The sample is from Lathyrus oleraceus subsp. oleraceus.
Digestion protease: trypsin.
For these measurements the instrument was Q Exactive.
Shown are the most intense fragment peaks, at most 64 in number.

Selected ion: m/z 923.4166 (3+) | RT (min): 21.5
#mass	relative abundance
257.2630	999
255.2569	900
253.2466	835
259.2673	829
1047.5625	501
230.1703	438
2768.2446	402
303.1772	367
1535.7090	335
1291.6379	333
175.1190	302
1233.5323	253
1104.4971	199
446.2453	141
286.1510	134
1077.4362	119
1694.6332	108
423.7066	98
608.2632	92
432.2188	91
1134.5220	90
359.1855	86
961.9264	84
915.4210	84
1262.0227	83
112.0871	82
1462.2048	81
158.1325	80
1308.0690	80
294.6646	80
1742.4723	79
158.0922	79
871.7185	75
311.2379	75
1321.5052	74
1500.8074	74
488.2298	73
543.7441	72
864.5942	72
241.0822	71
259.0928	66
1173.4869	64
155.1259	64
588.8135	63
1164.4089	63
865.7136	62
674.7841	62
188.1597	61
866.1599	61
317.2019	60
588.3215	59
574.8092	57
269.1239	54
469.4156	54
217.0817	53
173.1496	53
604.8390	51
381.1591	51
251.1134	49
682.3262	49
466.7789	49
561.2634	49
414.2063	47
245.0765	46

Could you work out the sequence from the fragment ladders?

The precursor at m/z 923.4166 with charge 3+ has a neutral mass of 2767.228 Da.

The y series is read from the C-terminus and starts from water plus a proton (19.018):
y1 175.1190: +156.1012 = R
y2 303.1772: +128.0582 = Q
y3 432.2188: +129.0416 = E
y4 588.3215: +156.1027 = R
y? 1104.4971: +516.1756 = a gap, not read here
y? 1233.5323: +129.0352 = E
Step from the final y ion to the whole peptide (MH+): 1534.70 = a gap, not read here

b ions: N-terminus first, starting mass one proton (1.007):
b1 317.2019: +316.1946 = S with the terminal +229.16
b2 446.2453: +129.0434 = E
b? 1047.5625: +601.3172 = a gap, not read here
b? 1291.6379: +244.0754 = a gap that fits D + E, or M(+15.99) + P (order open)
b? 1535.7090: +244.0711 = a gap that fits D + E, or M(+15.99) + P (order open)

The steps fix [+229.1629]-SE<601.3172><244.0754><244.0711>E<516.1756>REQR, where a mass stands for residues that they leave open.

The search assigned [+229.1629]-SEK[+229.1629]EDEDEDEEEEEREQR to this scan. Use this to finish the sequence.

The gap of 601.3172 is K[+229.1629]ED, calculated 601.327.
The gap of 244.0754 is ED, calculated 244.070.
The gap of 244.0711 is ED, calculated 244.070.
The gap of 516.1756 is EEEE, calculated 516.170.
Peptide mass: 2767.231 Da (calculated).

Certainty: 0.99
Peak labels:
112.0871 → immonium R-NH3
158.0922 → y1-NH3
175.1190 → y1
230.1703 → cleaved tag
286.1510 → y2-NH3
294.6646 → y4 2+
303.1772 → y2
317.2019 → b1
359.1855 → y5 2+
414.2063 → y3-H2O
423.7066 → y6 2+
432.2188 → y3
446.2453 → b2
466.7789 → b4 2+
488.2298 → y7 2+
543.7441 → y8-H2O 2+
588.3215 → y4
588.8135 → b6 2+
608.2632 → y9-H2O 2+
674.7841 → y10 2+
961.9264 → b12 2+
1047.5625 → b5
1104.4971 → y8
1233.5323 → y9
1291.6379 → b7
1535.7090 → b9
2768.2446 → p